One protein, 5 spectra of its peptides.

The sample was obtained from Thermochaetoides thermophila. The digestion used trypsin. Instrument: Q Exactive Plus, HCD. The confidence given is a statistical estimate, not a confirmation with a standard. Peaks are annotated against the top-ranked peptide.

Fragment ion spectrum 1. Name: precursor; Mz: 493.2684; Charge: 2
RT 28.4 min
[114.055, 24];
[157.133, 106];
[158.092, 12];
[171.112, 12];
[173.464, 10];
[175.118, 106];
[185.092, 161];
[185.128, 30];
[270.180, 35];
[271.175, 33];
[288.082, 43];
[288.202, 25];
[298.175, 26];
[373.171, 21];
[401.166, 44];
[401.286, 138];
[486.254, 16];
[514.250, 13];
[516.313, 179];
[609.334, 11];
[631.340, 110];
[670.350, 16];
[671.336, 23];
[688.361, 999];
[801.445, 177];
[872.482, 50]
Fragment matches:
114.06,b1
157.13,int. AL-CO
158.09,y1-NH3
171.11,int. LG
175.12,y1
185.09,b2
185.13,int. AL
270.18,a3
271.18,y2-NH3
288.08,int. GDD
288.20,y2
298.18,b3
401.17,int. LGDD
401.29,y3
516.31,y4
631.34,y5
670.35,y6-H2O
671.34,y6-NH3
688.36,y6
801.45,y7
872.48,y8
Top hit: (ac)-AALGDDLLR
Probability: 0.99

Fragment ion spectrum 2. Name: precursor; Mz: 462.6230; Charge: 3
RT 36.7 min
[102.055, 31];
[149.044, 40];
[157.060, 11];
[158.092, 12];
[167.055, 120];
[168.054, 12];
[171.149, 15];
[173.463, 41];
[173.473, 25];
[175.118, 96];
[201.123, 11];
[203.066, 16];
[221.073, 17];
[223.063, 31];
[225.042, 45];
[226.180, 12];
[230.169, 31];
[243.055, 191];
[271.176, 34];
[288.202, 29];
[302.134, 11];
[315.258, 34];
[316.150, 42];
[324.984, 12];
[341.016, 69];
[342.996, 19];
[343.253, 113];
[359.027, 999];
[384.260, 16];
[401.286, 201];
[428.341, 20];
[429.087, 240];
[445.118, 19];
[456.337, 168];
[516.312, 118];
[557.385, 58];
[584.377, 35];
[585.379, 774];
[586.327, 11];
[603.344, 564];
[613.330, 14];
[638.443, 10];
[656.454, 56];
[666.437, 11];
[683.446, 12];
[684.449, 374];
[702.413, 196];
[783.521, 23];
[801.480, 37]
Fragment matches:
102.06,imm(E)
158.09,y1-NH3
175.12,y1
203.07,int. SD
230.17,tag ion
271.18,y2-NH3
288.20,y2
302.13,int. VSD
315.26,a1
316.15,int. SDL
343.25,b1
384.26,y3-NH3
401.29,y3
428.34,a2
456.34,b2
516.31,y4
557.39,a3
585.38,b3
603.34,y5
656.45,a4
666.44,b4-H2O
684.45,b4
702.41,y6
783.52,b5
801.48,y7
Top hit: (tmt)-LIEVVSDLLR
Probability: 0.99

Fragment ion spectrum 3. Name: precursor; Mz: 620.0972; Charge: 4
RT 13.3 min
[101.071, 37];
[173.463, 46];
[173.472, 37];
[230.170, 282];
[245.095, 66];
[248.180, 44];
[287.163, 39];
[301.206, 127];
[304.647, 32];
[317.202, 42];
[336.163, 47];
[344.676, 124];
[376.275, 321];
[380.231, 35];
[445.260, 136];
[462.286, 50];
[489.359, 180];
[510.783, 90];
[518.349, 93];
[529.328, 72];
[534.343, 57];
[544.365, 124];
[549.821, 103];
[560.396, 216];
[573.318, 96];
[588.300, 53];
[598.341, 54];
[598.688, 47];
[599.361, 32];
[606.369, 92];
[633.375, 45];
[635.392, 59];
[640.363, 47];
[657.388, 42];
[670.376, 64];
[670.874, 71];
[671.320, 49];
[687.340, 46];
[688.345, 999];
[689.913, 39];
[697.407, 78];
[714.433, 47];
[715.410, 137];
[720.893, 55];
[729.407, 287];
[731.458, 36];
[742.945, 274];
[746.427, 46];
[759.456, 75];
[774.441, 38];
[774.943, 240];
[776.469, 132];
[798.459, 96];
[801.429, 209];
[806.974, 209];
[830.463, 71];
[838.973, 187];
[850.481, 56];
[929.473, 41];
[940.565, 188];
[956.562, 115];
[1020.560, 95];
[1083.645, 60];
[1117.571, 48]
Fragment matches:
101.07,imm(Q)
230.17,tag ion
245.10,int. PM(ox)
317.20,b1
376.28,y1
445.26,b2
489.36,y2
510.78,y7++
529.33,int. GNK(tmt)
560.40,y3
573.32,b3
657.39,int. QGNK(tmt)
671.32,b4-NH3
688.35,b4
714.43,y9-CH4SO++
720.89,b9-NH3++
729.41,b9++
742.95,y10-CH4SO++
746.43,y9++
774.94,y10++
776.47,y5
801.43,b5
806.97,y11-CH4SO++
830.46,y11-NH3++
838.97,y11++
956.56,y7-CH4SO
1020.56,y7
Top hit: (tmt)-SQQDIQGNK(tmt)PM(ox)SEALK(tmt)
Probability: 0.99

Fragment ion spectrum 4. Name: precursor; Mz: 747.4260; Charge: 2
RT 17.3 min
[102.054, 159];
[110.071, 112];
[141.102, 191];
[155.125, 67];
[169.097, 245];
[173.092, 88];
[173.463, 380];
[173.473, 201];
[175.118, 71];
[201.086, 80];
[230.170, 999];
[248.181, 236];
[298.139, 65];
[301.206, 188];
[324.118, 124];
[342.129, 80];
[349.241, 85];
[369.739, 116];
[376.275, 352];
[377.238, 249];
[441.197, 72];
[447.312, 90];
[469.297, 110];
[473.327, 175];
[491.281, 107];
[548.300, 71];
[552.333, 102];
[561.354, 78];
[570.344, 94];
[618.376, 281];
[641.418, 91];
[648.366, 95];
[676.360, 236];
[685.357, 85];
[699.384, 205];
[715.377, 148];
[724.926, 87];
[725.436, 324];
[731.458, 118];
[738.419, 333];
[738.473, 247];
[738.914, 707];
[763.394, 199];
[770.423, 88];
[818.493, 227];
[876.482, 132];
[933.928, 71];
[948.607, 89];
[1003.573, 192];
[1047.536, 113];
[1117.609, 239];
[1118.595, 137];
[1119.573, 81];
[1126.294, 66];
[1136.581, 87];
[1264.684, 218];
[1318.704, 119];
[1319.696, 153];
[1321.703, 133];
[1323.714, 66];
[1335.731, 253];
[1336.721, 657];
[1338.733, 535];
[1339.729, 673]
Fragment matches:
230.17,tag ion
349.24,a1
376.28,y1
377.24,b1
447.31,y2
491.28,b2
548.30,b3
561.35,y3
618.38,y4
648.37,a4
676.36,b4
731.46,y5
738.42,precursor-H2O++
738.91,precursor-NH3++
763.39,b5
818.49,y6
876.48,b6
1003.57,y8
1047.54,b8
1117.61,y9
Top hit: (tmt)-FNGQSLGNAK(tmt)
Probability: 0.99

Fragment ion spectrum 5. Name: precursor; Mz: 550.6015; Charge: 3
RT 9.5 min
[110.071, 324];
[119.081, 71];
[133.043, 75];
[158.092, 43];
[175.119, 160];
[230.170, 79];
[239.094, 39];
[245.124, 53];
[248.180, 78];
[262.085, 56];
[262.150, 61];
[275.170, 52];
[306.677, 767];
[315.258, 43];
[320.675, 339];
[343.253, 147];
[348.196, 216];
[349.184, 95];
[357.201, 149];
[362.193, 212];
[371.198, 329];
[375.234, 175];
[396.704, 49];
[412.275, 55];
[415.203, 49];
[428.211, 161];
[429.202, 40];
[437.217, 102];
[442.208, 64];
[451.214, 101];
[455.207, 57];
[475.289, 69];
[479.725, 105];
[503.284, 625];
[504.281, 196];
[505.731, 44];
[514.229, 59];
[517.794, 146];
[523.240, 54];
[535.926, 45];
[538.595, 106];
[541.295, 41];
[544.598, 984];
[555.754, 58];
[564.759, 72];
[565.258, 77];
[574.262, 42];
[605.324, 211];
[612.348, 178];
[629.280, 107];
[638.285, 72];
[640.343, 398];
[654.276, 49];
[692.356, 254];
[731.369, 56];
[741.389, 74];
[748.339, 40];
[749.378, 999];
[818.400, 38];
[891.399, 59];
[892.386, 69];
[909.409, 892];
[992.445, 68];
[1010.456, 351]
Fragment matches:
110.07,imm(H)
133.04,imm(C(cam))
158.09,y1-NH3
175.12,y1
230.17,tag ion
245.12,y2-NH3
262.09,int. TC(cam)
262.15,y2
315.26,a1
320.68,b3++
343.25,b1
362.19,b4-H2O++
371.20,b4++
375.23,y3
442.21,b5-H2O++
451.21,b5++
455.21,y8++
475.29,a2
479.73,b6++
503.28,b2
504.28,y4
505.73,y9++
523.24,b7++
544.60,precursor-H2O+++
564.76,b8-H2O++
565.26,y10-H2O++
574.26,y10++
605.32,y5
612.35,a3
629.28,b9-H2O++
638.29,b9++
640.34,b3
654.28,y11++
692.36,y6
731.37,y7-H2O
741.39,b4
749.38,y7
891.40,y8-H2O
892.39,y8-NH3
909.41,y8
992.45,y9-H2O
1010.46,y9
Top hit: (tmt)-IC(cam)HTC(cam)GSTELSR
Probability: 0.99

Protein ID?
dynamin GTPase (CTHT_0059440, G0SER5, Chaetomium thermophilum).

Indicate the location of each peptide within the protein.
AALGDDLLR (2-10), SQQDIQGNKPMSEALK (243-258), ICHTCGSTELSR (443-454), LIEVVSDLLR (462-471), FNGQSLGNAK (602-611).

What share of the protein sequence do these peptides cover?
The peptides include 57 of the 788 residues of the protein (7%).